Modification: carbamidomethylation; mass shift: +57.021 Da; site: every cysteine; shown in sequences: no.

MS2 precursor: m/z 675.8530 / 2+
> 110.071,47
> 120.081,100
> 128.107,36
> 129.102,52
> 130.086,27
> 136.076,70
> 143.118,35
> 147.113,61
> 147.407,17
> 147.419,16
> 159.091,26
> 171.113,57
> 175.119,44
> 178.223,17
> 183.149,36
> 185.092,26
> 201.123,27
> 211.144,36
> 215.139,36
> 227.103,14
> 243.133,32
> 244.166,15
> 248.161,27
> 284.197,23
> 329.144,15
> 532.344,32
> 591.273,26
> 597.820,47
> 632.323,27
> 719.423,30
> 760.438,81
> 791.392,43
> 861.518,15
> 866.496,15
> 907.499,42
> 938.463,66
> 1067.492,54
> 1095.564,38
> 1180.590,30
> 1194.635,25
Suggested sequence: VAIEFSLEEWK (prob. 99%)
Formula: C64H95N13O19; Theoretical neutral mass: 1349.6867 Da; Precursor mass error: +3.5 ppm; Backbone bonds with an ion: 6 of 10; Termini: one end was not made by the enzyme; Residues whose order the peaks leave open: V1-A2, S6-L7, E8-W10
Annotation:
147.11 y1
591.27 y4
791.39 y6
938.46 y7
1067.49 y8
1180.59 y9
171.11 b2
284.20 b3
129.10 y1-H2O
130.09 y1-NH3
143.12 a2
201.12 int SL
215.14 int IE-CO
243.13 int IE
120.08 imm(F)
159.09 imm(W)

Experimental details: Experimental condition: run type: standard; material: synthetic tryptic peptide pool. Tandem mass spectra were obtained on Orbitrap Fusion ETD by means of HCD fragmentation. Material: synthetic peptides.